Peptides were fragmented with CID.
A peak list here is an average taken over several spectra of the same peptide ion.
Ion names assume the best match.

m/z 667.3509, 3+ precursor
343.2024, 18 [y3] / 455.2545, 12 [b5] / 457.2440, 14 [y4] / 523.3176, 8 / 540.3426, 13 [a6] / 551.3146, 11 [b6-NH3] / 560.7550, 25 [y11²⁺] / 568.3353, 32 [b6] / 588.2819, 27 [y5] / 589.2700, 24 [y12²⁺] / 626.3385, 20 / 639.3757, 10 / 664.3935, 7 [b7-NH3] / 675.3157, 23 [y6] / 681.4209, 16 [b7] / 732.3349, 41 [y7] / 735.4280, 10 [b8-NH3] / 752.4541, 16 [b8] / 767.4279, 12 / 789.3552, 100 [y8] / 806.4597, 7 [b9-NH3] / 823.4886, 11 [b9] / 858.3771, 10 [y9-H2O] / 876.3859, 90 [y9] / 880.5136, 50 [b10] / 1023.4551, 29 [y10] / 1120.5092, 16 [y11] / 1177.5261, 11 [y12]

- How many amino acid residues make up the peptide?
  It contains 21 residues.

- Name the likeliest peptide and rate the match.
  IVGANILAAGPFSGGSMNPAR [99%]

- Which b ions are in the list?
  b5, b6, b7, b8, b9 and b10.

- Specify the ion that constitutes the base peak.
  Ion: y8. m/z: 789.3552. Corresponds to the last 8 residues (GGSMNPAR), charge 1+.

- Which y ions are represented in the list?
  y3, y4, y5, y6, y7, y8, y9, y10, y11 and y12.